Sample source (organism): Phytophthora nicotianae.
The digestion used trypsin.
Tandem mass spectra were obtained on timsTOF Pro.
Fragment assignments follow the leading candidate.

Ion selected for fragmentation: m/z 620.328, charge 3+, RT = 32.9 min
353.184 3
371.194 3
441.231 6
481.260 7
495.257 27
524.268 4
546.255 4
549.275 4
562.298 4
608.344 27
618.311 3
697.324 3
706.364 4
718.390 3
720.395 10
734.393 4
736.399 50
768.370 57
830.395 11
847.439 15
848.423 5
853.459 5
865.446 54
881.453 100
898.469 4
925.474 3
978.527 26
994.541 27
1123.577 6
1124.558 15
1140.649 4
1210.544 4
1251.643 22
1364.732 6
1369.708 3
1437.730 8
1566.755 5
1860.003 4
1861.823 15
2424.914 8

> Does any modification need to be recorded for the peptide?
No, there is none to report.

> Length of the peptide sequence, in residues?
Number of residues: 16.

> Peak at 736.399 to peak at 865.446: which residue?
For a gap of 129.047, the match is glutamate (E), with residue mass 129.043.

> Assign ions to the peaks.
495.257 is y4 | 608.344 is y5 | 736.399 is y6 | 865.446 is y7 | 978.527 is y8 | 481.260 is b4 | 697.324 is b6 | 768.370 is b7 | 881.453 is b8 | 441.231 is b8++ | 994.541 is b9 | 1123.577 is b10 | 562.298 is b10++ | 1251.643 is b11 | 1364.732 is b12 | 847.439 is y7-H2O | 848.423 is y7-NH3 | 853.459 is a8 | 353.184 is LEQ-H2O internal | 371.194 is LEQ internal

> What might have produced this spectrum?
1. FPHVSEALLEQLGYQK | 99%